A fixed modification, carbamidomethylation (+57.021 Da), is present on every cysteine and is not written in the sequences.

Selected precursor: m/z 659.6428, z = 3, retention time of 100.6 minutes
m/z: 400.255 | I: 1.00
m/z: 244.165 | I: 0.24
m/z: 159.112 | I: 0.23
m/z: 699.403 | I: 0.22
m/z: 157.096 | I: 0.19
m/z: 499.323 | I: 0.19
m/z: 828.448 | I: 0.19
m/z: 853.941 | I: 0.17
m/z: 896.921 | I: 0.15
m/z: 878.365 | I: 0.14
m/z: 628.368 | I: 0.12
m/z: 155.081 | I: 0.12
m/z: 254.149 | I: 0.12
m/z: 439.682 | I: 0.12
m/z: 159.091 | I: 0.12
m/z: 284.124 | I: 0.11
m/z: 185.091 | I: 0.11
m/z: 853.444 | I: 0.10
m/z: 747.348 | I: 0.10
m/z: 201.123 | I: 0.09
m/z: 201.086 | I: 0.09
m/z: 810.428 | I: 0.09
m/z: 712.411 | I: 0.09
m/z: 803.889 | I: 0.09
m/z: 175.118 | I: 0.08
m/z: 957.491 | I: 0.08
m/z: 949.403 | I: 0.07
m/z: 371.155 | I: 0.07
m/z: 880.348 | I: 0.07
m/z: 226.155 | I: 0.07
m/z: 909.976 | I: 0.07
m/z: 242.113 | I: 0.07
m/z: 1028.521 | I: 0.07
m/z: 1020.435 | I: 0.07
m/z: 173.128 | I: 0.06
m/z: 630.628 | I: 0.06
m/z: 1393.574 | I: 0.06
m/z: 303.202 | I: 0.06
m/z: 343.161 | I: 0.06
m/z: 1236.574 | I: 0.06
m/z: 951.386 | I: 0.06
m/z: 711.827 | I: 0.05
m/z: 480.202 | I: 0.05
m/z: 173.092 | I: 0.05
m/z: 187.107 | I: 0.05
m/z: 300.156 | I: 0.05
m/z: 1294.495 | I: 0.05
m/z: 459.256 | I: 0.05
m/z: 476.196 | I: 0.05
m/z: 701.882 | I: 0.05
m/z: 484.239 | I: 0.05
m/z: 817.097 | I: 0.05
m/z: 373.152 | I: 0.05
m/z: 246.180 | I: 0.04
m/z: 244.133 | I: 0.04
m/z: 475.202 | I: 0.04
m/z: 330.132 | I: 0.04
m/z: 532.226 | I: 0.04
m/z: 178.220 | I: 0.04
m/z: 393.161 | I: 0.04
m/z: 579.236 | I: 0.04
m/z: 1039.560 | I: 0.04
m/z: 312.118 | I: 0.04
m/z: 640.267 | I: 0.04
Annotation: {"246.180": "y2", "303.202": "y3", "400.255": "y4", "499.323": "y5", "628.368": "y6", "699.403": "y7", "828.448": "y8", "957.491": "y9", "1028.521": "y10", "1236.574": "y12", "711.827": "y13++", "747.348": "y14++", "803.889": "y15++", "896.921": "y17++", "185.091": "b2", "242.113": "b3", "371.155": "b4", "484.239": "b5", "878.365": "b8", "949.403": "b9", "1020.435": "b10", "810.428": "y8-H2O", "157.096": "a2", "343.161": "a4", "155.081": "int(PG)", "173.092": "int(AE-CO)", "201.086": "int(AE)", "254.149": "int(VPG)", "284.124": "int(PGE)", "300.156": "int(GEL)", "312.118": "int(AEE-H2O)", "330.132": "int(AEE)", "159.091": "imm. W"}
Match: SPGELAWDAAEEAEVPGVK with a sodium ion in place of a proton (+21.982 Da); the site is not settled
Estimated confidence: 90%
Taxon: Homo sapiens

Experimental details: The sample derives from Homo sapiens. Sample details: material: retinal pigment epithelium, organelle-enriched fraction; clinical group: no AMD (Minnesota Grading System stage 1). The proteins had been digested by trypsin. Measurements were performed with Orbitrap Fusion Lumos as the instrument.